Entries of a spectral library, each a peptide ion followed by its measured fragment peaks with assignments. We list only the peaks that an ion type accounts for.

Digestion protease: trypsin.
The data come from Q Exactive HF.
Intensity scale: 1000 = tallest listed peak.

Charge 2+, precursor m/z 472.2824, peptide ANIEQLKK
129.102; 1000 = y_1-H2O
130.087; 119 = y_1-NH3
147.113; 137 = y_1
169.061; 126 = b_2-NH3
186.087; 375 = b_2
275.207; 119 = y_2
299.173; 131 = b_3
645.395; 189 = y_5
758.469; 189 = y_6
Estimated probability: 95%

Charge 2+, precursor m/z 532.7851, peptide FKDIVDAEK
120.081; 261 = imm F
129.102; 1000 = y_1-H2O
130.087; 112 = y_1-NH3
147.113; 136 = y_1
244.130; 19 = b_4-NH3^2
258.145; 95 = y_2-H2O
276.157; 60 = y_2
286.140; 44 = int. VDA
316.115; 28 = int. DAE
328.186; 56 = int. DIV
347.192; 151 = y_3
373.190; 14 = b_3-H2O
391.197; 52 = b_3
399.222; 18 = int. IVDA
415.182; 46 = int. VDAE
443.212; 65 = int. DIVD
459.253; 16 = y_8^2
462.219; 144 = y_4
543.283; 13 = y_5-H2O
561.288; 98 = y_5
674.373; 75 = y_6
771.382; 18 = y_7-H2O
917.493; 28 = y_8
Estimated probability: 99%